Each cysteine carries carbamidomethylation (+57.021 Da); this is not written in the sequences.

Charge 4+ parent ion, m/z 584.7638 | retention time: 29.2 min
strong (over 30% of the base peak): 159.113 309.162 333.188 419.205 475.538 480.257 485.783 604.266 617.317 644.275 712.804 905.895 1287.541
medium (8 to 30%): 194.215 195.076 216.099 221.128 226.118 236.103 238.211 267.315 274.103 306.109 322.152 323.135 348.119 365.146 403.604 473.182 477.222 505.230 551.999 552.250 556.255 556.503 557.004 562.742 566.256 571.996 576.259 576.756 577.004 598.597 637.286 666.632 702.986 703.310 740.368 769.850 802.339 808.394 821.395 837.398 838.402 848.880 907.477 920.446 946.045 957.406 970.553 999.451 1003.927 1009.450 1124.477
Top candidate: NPQSVDGTIHYDGN(deam)GYHFTGR
Conf.: 0.98
Monoisotopic mass: 2335.0254 Da
Error: +0.3 ppm
Share of listed intensity explained: 54%
Cleavages seen: 11 of 20
Source protein: Candidate beta-1,3-glucanase Glycoside hydrolase family 16 (Fjoh_4177, A5FC91)
Location: 171-191
Precursor neutral mass: 2335.026 Da
Order not fixed by the main ion series: P2-S4, D6-I9, G13-N14, G15-Y16, T19-R21
Assignments: b2-NH3 at 195.076, internal QS at 216.099, internal PQ at 226.118, internal DGT at 274.103, y5^2+ at 309.162, b3-H2O at 322.152, b3-NH3 at 323.135, y3 at 333.188, y7^2+ at 419.205, internal HYDG at 473.182, y12^3+ at 475.538, y4 at 480.257, y9^2+ at 505.230, y20^4+ at 556.255, y20^4+ isotope at 556.503, y10^2+ at 562.742, y16^3+ at 604.266, y5 at 617.317, y17^3+ at 637.286, y11^2+ at 644.275, y12^2+ at 712.804, y7 at 837.398, y7 isotope at 838.402, y16^2+ at 905.895, y9 at 1009.450, y10 at 1124.477, y11 at 1287.541

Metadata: Taxon: Flavobacterium johnsoniae UW101. Conditions of this sample: strain: UW101; extract: SDS-PAGE gel bands, trypsin digest. The proteins underwent trypsin digestion. The mass spectrometer used for acquisition was Orbitrap Fusion Lumos.